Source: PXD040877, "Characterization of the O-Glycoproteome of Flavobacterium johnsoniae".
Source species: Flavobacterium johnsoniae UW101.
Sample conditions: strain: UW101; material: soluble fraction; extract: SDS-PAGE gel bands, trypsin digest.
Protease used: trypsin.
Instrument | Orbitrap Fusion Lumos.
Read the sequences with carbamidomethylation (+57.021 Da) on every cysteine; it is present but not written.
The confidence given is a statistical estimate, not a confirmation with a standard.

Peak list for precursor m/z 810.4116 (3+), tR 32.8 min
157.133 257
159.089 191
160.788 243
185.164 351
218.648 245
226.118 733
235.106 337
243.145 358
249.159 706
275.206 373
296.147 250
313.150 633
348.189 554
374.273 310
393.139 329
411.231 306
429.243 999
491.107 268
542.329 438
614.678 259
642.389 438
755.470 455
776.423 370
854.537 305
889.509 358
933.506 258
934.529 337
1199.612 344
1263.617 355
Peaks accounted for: 275.206 (y2); 374.273 (y3); 1263.617 (y11); 429.243 (b4); 542.329 (b5); 776.423 (b7); 889.509 (b8); 642.389 (y6-CH4SO); 755.470 (y7-CH4SO); 854.537 (y8-CH4SO); 1199.612 (y11-CH4SO); 313.150 (b3-NH3); 411.231 (b4-H2O); 348.189 (internal-IYA); 393.139 (internal-YND)
Top hit: SNKVIYAIYNDDDVLM[+15.9949]NAVKK (confidence 90%)
Calculated monoisotopic mass: 2428.2308 Da; Share of listed intensity explained: 58%; Backbone bonds with an ion: 7 of 20; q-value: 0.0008; From protein: Quinol:cytochrome c oxidoreductase membrane protein (Fjoh_1637, A5FJF4); Species: Flavobacterium johnsoniae; Observed mass: 2428.213 Da; Order taken from the database: S1-V4, Y6-A7, Y9-N10, D11-A18